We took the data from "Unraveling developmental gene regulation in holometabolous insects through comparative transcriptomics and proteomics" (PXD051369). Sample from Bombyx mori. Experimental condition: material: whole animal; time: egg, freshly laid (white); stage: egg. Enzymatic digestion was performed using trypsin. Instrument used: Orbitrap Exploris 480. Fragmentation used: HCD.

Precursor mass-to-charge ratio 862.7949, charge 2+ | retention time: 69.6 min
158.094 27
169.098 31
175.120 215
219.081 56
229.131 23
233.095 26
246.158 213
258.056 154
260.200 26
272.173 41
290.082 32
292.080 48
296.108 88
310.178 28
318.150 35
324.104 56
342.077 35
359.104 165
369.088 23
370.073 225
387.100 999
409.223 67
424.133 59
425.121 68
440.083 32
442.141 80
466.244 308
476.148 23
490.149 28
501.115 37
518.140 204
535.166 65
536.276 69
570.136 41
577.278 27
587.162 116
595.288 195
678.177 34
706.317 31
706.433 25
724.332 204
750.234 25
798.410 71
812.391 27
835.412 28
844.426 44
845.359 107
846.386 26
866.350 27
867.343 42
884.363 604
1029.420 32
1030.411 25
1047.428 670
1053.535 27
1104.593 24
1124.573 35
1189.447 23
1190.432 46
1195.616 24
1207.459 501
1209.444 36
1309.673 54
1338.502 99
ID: C(cam)N(-nh3)EMC(cam)YC(cam)EEGYAR [likely]
Fragment ions:
158.094,y1-NH3
175.120,y1
229.131,y2-NH3
246.158,y2
258.056,b2
290.082,internal C(cam)E
292.080,internal MC(cam)
296.108,internal C(cam)Y-CO
324.104,internal C(cam)Y
359.104,a3
369.088,b3-H2O
370.073,b3-NH3
387.100,b3
409.223,y3
466.244,y4
476.148,internal C(cam)EEG
490.149,a4
501.115,b4-NH3
518.140,b4
577.278,y5-H2O
595.288,y5
678.177,b5
706.317,y6-H2O
724.332,y6
866.350,y7-H2O
867.343,y7-NH3
884.363,y7
1029.420,y8-H2O
1030.411,y8-NH3
1047.428,y8
1189.447,y9-H2O
1190.432,y9-NH3
1207.459,y9
1338.502,y10